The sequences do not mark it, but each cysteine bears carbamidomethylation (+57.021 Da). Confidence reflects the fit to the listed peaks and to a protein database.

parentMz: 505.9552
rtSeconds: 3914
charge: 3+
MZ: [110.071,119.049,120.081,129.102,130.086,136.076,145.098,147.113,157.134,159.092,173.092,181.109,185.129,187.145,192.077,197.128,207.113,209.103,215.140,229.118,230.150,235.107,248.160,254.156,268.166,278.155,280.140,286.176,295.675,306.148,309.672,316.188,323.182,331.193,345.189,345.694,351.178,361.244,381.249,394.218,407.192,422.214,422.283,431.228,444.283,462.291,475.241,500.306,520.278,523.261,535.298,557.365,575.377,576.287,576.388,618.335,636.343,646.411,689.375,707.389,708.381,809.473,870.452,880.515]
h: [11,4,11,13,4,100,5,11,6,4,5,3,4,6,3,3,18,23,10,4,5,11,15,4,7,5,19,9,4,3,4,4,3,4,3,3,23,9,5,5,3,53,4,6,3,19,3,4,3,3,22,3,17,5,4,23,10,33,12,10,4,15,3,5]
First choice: AHAAAITAYALTLTK
ID confidence: almost certain
Share of listed intensity explained: 87%; Cleavages seen: 13 of 14; Neutral mass: 1514.844 Da; Termini: one end was not made by the enzyme
Assigned peaks: imm(H) = 110.071; y1-H2O = 129.102; y1-NH3 = 130.086; imm(Y) = 136.076; internal TA-CO = 145.098; y1 = 147.113; internal AI-CO = 157.134; internal TA = 173.092; a2 = 181.109; internal AI = 185.129; internal IT-CO = 187.145; internal IT-H2O = 197.128; internal AY-CO = 207.113; b2 = 209.103; internal IT = 215.140; y2-H2O = 230.150; internal AY = 235.107; y2 = 248.160; internal AIT-H2O = 268.166; b3 = 280.140; internal AIT = 286.176; b7-H2O²⁺ = 309.672; internal TLT = 316.188; a4 = 323.182; b8-H2O²⁺ = 345.189; b4 = 351.178; y3 = 361.244; a5 = 394.218; internal TAYA = 407.192; b5 = 422.214; y4-H2O = 444.283; y4 = 462.291; b6 = 535.298; y5-H2O = 557.365; y5 = 575.377; b7-H2O = 618.335; b7 = 636.343; y6 = 646.411; b8-H2O = 689.375; b8 = 707.389; y7 = 809.473; b9 = 870.452; y8 = 880.515

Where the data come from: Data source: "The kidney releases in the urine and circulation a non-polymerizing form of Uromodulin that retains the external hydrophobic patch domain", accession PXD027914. Origin (species): Homo sapiens. Conditions of this sample: material: urine; method: Orbitrap Exploris 480, FAIMS 3 compensation voltages, 180 min gradient. Protein cleavage by trypsin. Which fragmentation method? HCD.